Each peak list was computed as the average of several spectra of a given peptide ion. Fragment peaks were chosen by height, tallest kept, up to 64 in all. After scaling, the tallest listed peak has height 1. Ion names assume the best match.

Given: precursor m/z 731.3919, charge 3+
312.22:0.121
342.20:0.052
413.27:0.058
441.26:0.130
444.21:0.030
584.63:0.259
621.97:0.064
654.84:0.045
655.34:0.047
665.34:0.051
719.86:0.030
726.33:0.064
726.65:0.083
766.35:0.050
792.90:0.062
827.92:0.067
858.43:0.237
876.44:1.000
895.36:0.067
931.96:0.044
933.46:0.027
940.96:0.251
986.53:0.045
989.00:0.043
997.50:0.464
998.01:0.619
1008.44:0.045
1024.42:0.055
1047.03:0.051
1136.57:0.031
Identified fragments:
y7 858.43
y8 986.53
y12²⁺ 654.84
y15²⁺ 827.92
y16²⁺ 876.44
y17²⁺ 940.96
y18²⁺ 997.50
y18³⁺ 665.34
y19²⁺ 1047.03
b3 312.22
b4 441.26
y17-H2O²⁺ 931.96
y18-NH3²⁺ 989.00
a4 413.27
int(VLE) 342.20
int(PAFQ) 444.21
y12²⁺ M+1 655.34
y18²⁺ M+1 998.01
Possible peptides: {"VVLEPAFQGAGHKPGTEIWR": "very likely, 90%"}
Chemical formula: C101H154N28O27; Monoisotopic mass: 2191.1538 Da; Order not shown by the fragments: A6-Q8, G9-H12, P14-R20

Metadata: Taxonomy: Zea mays. Fragmentation method: CID.